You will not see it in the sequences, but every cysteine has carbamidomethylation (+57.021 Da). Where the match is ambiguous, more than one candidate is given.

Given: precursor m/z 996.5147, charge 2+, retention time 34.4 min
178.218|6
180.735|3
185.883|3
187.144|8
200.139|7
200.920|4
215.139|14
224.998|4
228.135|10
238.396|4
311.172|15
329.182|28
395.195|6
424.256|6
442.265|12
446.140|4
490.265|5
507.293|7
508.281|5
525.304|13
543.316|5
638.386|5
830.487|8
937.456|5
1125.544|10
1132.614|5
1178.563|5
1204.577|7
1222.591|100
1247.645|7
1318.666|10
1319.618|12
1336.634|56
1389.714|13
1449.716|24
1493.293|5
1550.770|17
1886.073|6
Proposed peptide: TLNLTINPSTSSATETVSR - highly likely, 90%
Bonds covered: 8 of 18
From protein: Conserved repeat domain protein (Fjoh_2687, A5FGF2)
Location: 1126-1144
Observed mass: 1991.015 Da
Stretches of unproven order: T1-L2, S9-T10, S11-R19
Ions assigned:
187.144,a2
200.139,int(LN-CO)
215.139,b2
228.135,int(LN)
311.172,b3-H2O
329.182,b3
424.256,b4-H2O
442.265,b4
525.304,b5-H2O
543.316,b5
638.386,b6-H2O
937.456,y9
1125.544,y11
1204.577,y12-H2O
1222.591,y12
1319.618,y13-NH3
1336.634,y13
1449.716,y14
1550.770,y15

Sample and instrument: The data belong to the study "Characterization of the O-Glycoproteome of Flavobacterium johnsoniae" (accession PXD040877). The sample comes from Flavobacterium johnsoniae UW101. Sample details: strain: UW101; extract: SDS-PAGE gel bands, trypsin digest. The proteins underwent trypsin digestion. Tandem mass spectra were obtained on Orbitrap Fusion Lumos.